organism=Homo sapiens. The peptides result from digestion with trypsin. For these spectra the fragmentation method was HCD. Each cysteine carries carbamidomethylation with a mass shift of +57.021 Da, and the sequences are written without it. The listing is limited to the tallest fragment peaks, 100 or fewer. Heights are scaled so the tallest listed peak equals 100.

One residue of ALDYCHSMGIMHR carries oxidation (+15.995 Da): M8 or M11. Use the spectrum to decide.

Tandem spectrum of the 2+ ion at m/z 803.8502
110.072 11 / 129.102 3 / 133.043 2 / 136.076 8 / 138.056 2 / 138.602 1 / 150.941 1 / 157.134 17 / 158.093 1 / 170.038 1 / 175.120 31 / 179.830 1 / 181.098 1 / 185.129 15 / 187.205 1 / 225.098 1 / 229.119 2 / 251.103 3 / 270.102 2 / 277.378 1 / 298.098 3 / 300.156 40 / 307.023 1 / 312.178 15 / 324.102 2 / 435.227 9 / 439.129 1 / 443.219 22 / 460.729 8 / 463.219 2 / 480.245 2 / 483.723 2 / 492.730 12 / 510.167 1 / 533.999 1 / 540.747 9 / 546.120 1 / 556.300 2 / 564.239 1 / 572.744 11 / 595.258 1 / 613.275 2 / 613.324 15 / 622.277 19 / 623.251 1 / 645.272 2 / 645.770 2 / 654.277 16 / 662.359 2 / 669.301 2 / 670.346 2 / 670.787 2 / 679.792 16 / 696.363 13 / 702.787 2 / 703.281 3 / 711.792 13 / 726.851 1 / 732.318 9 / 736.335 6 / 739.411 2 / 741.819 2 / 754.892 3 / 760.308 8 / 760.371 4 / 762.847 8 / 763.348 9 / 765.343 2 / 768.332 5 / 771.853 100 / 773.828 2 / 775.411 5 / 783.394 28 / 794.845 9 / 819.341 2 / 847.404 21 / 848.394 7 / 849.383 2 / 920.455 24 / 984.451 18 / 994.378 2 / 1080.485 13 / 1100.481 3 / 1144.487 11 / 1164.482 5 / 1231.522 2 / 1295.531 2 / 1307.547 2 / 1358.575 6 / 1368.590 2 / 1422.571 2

The modification is on M8: ALDYCHSM(+15.99)GIMHR. Modification at M8 explains y3 at 443.219, y5 at 613.324 and b10 at 1164.482; modification at M11 does not.

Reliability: 99%
Interpreted peaks:
- 771.853: precursor-CH4SO 2+
- 300.156: b3
- 175.120: y1
- 783.394: y7-CH4SO
- 920.455: y8-CH4SO
- 443.219: y3
- 622.277: y10-CH4SO 2+
- 984.451: y8
- 157.134: a2
- 654.277: y10 2+
- 679.792: y11-CH4SO 2+
- 613.324: y5
- 185.129: b2
- 312.178: y2
- 1080.485: y9-CH4SO
- 711.792: y11 2+
- 696.363: y6-CH4SO
- 492.730: y8 2+
- 110.072: immonium H
- 572.744: y9 2+
- 1144.487: y9
- 732.318: a6
- 435.227: a4
- 794.845: precursor-H2O 2+
- 540.747: y9-CH4SO 2+
- 460.729: y8-CH4SO 2+
- 136.076: immonium Y
- 760.308: b6
- 736.335: y12-CH4SO 2+
- 1358.575: y11-CH4SO
- 768.332: y12 2+
- 1164.482: b10
- 703.281: y11-NH3 2+
- 298.098: int(CH)
- 1100.481: b10-CH4SO
- 1422.571: y11
- 463.219: b4
- 1231.522: b11-CH4SO
- 324.102: int(YC)
- 1295.531: b11
- 483.723: y8-H2O 2+
- 229.119: int(LD)
- 556.300: y4
- 645.770: y10-NH3 2+
- 133.043: immonium C(cam)
- 1368.590: b12-CH4SO
- 1307.547: y10
- 994.378: b8
- 645.272: y10-H2O 2+
- 702.787: y11-H2O 2+
- 270.102: int(CH-CO)
- 158.093: y1-NH3
- 623.251: b5
- 439.129: int(DYC)
- 595.258: a5
- 225.098: int(HS)